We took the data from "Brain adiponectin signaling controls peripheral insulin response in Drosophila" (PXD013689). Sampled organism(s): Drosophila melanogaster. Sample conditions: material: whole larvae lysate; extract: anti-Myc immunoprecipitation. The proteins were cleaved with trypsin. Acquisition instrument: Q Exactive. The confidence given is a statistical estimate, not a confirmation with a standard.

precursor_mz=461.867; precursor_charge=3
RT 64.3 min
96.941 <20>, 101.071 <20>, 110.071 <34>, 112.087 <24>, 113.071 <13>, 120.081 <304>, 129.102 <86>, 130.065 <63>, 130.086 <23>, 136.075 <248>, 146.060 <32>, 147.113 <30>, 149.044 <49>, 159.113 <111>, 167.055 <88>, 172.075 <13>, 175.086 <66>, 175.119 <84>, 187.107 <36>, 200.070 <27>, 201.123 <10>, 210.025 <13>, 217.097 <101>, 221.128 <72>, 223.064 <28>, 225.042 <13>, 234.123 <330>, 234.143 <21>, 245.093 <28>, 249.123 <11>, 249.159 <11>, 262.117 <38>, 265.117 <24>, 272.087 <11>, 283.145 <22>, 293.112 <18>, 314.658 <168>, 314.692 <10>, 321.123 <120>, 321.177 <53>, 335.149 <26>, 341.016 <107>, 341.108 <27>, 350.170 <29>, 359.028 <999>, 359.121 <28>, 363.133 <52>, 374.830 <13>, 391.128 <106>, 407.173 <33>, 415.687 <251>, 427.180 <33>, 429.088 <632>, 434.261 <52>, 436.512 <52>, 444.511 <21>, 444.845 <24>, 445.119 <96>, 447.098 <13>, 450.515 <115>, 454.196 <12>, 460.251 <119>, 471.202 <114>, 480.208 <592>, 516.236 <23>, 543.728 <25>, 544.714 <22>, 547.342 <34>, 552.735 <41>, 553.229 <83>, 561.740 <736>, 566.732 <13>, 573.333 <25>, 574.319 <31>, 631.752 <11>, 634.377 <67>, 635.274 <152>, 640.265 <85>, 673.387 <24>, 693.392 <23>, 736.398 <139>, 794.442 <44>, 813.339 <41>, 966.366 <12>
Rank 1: NFYESDRHC(+57.02)R 0.99
Modified residues: carbamidomethylation on C9; Formula: C57H82N20O19S; Monoisotopic mass: 1382.5786 Da; Backbone bonds with an ion: 7 of 9; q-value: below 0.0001; Residues the ladder does not order: S5-D6, R7-H8
Peak labels:
  110.071 imm(H)
  112.087 imm(R-NH3)
  120.081 imm(F)
  136.075 imm(Y)
  175.119 y1
  234.123 a2
  245.093 b2-NH3
  262.117 b2
  265.117 internal YE-CO
  293.112 internal YE
  314.658 y4^2
  335.149 y2
  374.830 y8^3
  407.173 b3-H2O
  415.687 y6^2
  454.196 y3-H2O
  471.202 y7-H2O^2
  480.208 y7^2
  552.735 y8-H2O^2
  553.229 y8-NH3^2
  561.740 y8^2
  635.274 y9^2
  813.339 y6-NH3